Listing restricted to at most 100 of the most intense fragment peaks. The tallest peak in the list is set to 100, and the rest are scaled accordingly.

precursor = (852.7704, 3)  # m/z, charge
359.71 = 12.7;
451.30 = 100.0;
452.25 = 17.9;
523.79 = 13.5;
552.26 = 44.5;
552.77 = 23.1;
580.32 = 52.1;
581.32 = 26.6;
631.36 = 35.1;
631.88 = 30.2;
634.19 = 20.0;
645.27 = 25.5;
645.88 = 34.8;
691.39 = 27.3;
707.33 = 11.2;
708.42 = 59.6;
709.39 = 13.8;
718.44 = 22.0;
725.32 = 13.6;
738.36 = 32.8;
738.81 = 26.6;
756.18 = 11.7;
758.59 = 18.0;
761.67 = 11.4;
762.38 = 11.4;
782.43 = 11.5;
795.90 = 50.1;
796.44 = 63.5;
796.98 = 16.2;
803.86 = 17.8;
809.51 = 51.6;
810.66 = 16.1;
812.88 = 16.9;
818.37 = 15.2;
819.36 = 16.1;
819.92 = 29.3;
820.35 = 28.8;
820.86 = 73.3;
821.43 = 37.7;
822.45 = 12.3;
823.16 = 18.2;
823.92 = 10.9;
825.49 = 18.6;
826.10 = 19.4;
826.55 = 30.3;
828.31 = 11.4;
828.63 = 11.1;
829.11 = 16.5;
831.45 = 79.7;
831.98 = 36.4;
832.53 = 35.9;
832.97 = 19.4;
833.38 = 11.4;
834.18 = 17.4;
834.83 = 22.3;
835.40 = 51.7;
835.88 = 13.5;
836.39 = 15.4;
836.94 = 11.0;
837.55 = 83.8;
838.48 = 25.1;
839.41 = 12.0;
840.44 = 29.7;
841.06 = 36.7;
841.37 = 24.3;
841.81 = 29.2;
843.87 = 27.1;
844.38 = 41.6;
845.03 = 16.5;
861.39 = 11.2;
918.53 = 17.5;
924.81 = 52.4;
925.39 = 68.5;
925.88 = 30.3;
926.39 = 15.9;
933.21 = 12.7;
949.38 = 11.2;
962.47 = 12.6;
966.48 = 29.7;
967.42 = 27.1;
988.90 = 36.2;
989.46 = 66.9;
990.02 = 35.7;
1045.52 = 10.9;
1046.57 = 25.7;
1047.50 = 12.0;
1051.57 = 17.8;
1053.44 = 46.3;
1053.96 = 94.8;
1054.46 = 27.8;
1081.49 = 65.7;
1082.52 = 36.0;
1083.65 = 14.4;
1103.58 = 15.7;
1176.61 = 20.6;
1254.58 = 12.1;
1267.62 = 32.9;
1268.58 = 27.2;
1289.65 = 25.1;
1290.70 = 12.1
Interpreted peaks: 451.30: y1 +K[+304.2071], 580.32: y2 +E, 708.42: y3 +Q, 837.55: y4 +E, 966.48: y5 +E, 1081.49: y6 +D, 1267.62: y7 +W, 819.92: y10++ +QGW, 718.44: b3 +[+304.2071]-HYL, 359.71: b3++, 831.45: b4 +L, 918.53: b5 +S, 1046.57: b6 +Q, 523.79: b6++, 1103.58: b7 +G, 552.26: b7++, 1289.65: b8 +W, 645.27: b8++, 738.36: b9++ +W, 795.90: b10++ +D, 925.39: b12++ +EE, 989.46: b13++ +Q, 1053.96: b14++ +E, 691.39: y3-NH3, 452.25: y1 iso1, 581.32: y2 iso1, 709.39: y3 iso1, 838.48: y4 iso1, 1047.50: b6 iso1, 1082.52: y6 iso1, 1268.58: y7 iso1, 1290.70: b8 iso1
Suggested sequence: [+304.2071]-HYLLSQGWWDEEQEK[+304.2071]
ID confidence: high
Next best: none found
PTMs: a TMTpro tag on the N-terminus and a TMTpro tag on K15
Formula: C105[13C]14H172N24[15N]4O34
Monoisotopic mass: 2555.2942 Da
Precursor mass error: -1.9 ppm
Share of listed intensity explained: 44%
Cleavages seen: 12 of 14
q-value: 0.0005
Protein match: 2-oxoisovalerate dehydrogenase subunit alpha, mitochondrial (BCKDHA, P12694)
Location: 366-380
Taxon: Homo sapiens
Order not shown by the fragments: H1-L3

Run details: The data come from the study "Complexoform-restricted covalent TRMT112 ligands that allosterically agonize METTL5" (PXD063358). The sample under study is from Homo sapiens. The sample: strain: Ramos; material: cells; extract: streptavidin enrichment of probe-labelled proteins (protein-directed ABPP); method: TMT multiplex, MS3, Orbitrap; multiplexed conditions: DMSO or competitors FWG-1A, FWG-1B, FWG-2A, FWG-2B (50 µM, 3 h) followed by alkyne probes FWG-3A, FWG-3B, FWG-4A, FWG-4B (10 µM, 1 h); fraction: 08. Digestion: trypsin. How were the ions fragmented? By CID. MS2 resolution: low (0.5 m/z tolerance).